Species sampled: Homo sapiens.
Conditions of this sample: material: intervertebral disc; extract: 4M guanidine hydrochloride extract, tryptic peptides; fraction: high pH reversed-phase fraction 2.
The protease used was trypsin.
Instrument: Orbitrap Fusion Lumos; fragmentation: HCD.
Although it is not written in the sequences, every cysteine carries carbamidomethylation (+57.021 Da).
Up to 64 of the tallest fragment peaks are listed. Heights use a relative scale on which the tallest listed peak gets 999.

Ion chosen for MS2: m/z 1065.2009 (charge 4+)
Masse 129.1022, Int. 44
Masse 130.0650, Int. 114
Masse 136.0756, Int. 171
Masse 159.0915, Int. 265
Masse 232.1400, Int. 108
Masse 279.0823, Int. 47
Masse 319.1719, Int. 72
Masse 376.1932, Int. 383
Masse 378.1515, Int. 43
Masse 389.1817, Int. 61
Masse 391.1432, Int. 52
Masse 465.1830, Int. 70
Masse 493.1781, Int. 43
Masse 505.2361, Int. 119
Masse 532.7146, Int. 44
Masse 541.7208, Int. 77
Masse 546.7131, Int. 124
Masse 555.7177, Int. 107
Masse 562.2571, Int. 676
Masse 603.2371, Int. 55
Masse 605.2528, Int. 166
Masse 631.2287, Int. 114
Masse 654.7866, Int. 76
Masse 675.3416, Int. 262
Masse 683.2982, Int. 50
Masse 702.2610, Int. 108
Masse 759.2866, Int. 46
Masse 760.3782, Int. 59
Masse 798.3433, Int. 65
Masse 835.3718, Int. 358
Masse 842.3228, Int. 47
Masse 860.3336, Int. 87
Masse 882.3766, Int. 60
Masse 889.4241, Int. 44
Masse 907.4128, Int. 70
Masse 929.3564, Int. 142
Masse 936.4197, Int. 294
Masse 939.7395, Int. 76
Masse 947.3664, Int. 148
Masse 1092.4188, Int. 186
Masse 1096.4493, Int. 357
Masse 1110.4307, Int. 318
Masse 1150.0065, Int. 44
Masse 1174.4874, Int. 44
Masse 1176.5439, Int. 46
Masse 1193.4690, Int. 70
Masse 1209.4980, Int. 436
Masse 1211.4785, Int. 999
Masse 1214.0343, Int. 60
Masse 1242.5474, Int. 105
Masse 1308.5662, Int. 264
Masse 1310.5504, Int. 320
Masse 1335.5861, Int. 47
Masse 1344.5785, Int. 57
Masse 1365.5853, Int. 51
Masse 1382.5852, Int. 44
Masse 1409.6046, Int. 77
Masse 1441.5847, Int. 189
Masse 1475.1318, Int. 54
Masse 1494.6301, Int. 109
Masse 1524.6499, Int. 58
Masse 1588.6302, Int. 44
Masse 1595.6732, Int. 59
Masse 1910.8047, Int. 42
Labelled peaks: y2 +GR at 232.1400, y3 +S at 319.1719, y4 +G at 376.1932, y5 +E at 505.2361, y6 +G at 562.2571, y7 +L at 675.3416, y8 +C at 835.3718, y9 +T at 936.4197, y10 +C at 1096.4493, y11 +D at 1211.4785, y12 +V at 1310.5504, y13 +M at 1441.5847, y14 +M[Oxidation] at 1588.6302, y23++ at 1382.5852, b5 at 631.2287, b6 +A at 702.2610, b7 +G at 759.2866, b8 +T at 860.3336, b9 +S at 947.3664, b10 +Y at 1110.4307, b10++ at 555.7177, b11 +V at 1209.4980, b11++ at 605.2528, b12 +V at 1308.5662, b12++ at 654.7866, b13 +G at 1365.5853, b13++ at 683.2982, b14 +E at 1494.6301, b15 +T at 1595.6732, b15++ at 798.3433, b17 +WE at 1910.8047, b20++ +KPY at 1150.0065, b21++ +Q at 1214.0343, b22++ +G at 1242.5474, b23++ +W at 1335.5861, b24+++ +M[Oxidation] at 939.7395, y11-H2O at 1193.4690, b8-H2O at 842.3228, b9-H2O at 929.3564, b9-H2O++ at 465.1830, b10-H2O at 1092.4188, b10-H2O++ at 546.7131, b16-H2O++ at 882.3766, a5 at 603.2371, internal M[Oxidation]M at 279.0823, internal M[Oxidation]MV at 378.1515, internal PYQ at 389.1817, internal GWM[Oxidation] at 391.1432, internal M[Oxidation]MVD at 493.1781, imm. Y at 136.0756, imm. W at 159.0915
First choice: CFDHAAGTSYVVGETWEKPYQGWM[Oxidation]MVDCTCLGEGSGR
P(correct): 95%
Molecular formula: C182H265N49O60S5 | Calculated monoisotopic mass: 4256.7795 Da | Cleavages seen: 28 of 36 | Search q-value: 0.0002 | Source protein: Fibronectin (FN1, P02751) | Measured neutral mass: 4256.774 Da | Order taken from the database: C1-A5, W16-E17, K18-Y20, G36-R37